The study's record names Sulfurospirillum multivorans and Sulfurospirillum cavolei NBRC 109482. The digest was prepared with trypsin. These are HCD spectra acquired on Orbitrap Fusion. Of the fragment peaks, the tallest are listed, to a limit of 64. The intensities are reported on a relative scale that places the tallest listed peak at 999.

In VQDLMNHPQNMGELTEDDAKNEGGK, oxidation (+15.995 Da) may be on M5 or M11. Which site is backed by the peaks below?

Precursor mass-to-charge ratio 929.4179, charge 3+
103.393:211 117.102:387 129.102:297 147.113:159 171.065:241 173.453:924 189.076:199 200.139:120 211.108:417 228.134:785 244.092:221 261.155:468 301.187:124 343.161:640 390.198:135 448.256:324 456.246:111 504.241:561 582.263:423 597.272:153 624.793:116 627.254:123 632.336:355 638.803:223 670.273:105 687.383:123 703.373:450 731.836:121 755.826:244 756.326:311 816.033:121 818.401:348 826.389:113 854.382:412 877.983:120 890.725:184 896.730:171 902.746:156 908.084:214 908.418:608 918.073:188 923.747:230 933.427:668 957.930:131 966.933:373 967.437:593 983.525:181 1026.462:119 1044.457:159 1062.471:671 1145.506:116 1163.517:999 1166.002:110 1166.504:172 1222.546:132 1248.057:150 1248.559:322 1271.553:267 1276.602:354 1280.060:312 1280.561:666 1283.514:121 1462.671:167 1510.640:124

Modification at M5 explains b10++ at 597.272 and y18++ at 966.933; modification at M11 does not. The site turns out to be M5: VQDLM(+15.99)NHPQNMGELTEDDAKNEGGK.

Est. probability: 99%
Marked peaks: 147.113 y1, 261.155 y3, 390.198 y4, 504.241 y5, 632.336 y6, 703.373 y7, 818.401 y8, 933.427 y9, 1062.471 y10, 1163.517 y11, 582.263 y11++, 1276.602 y12, 638.803 y12++, 1462.671 y14, 731.836 y14++, 966.933 y18++, 1166.002 y21++, 1222.546 y22++, 1280.060 y23++, 228.134 b2, 343.161 b3, 456.246 b4, 854.382 b7, 597.272 b10++, 1510.640 b13, 755.826 b13++, 129.102 y1-H2O, 1044.457 y10-H2O, 1145.506 y11-H2O, 957.930 y18-H2O++, 1026.462 y19-H2O++, 1248.057 y23-CH4SO++, 1271.553 y23-NH3++, 211.108 b2-NH3, 200.139 a2, 826.389 a7, 908.084 parent-CH4SO+++, 923.747 parent-NH3+++, 244.092 int. QD, 756.326 b13++ isotope, 908.418 parent-CH4SO+++ isotope, 967.437 y18++ isotope, 1166.504 y21++ isotope, 1248.559 y23-CH4SO++ isotope, 1280.561 y23++ isotope